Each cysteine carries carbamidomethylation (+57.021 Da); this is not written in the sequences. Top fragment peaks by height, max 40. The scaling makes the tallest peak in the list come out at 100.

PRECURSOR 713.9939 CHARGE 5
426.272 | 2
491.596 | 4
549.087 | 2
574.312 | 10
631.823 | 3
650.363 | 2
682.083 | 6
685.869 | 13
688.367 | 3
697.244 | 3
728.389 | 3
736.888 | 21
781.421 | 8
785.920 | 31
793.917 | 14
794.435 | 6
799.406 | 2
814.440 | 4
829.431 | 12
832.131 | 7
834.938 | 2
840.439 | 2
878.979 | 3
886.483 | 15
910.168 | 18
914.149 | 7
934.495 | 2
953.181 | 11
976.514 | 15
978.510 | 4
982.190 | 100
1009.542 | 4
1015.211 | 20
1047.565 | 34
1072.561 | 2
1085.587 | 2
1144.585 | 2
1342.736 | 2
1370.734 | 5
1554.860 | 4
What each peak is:
* 934.495 = y(9)
* 574.312 = y(11)²⁺ +GR
* 631.823 = y(12)²⁺ +D
* 688.367 = y(13)²⁺ +I
* 736.888 = y(14)²⁺ +P
* 491.596 = y(14)³⁺
* 793.917 = y(15)²⁺ +N
* 829.431 = y(16)²⁺ +A
* 978.510 = y(19)²⁺ +NAL
* 794.435 = y(23)³⁺
* 832.131 = y(24)³⁺ +L
* 886.483 = y(25)³⁺ +Y
* 910.168 = y(26)³⁺ +A
* 953.181 = y(27)³⁺ +E
* 982.190 = y(28)³⁺ +S
* 1015.211 = y(29)³⁺ +V
* 1047.565 = y(30)³⁺ +P
* 426.272 = b(4)
* 1072.561 = b(10)
* 728.389 = y(14)-NH3²⁺
Peptide matches: {"IAQIPVSEAYLGRVINALANPIDGRGKISASESR": 0.90}
PTMs: none; Mass error: -1.3 ppm; Share of listed intensity explained: 71%; From protein: ATP synthase subunit alpha, chloroplastic (atpA, P56757); Species: Arabidopsis thaliana; Observed mass: 3564.933 Da; Residues whose order the peaks leave open: I1-I4, G12-I15, N16-L18, G24-R25, G26-R34

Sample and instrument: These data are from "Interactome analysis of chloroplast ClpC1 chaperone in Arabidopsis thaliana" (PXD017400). This one is from Arabidopsis thaliana. The proteins were cleaved with trypsin. Instrument: Q Exactive.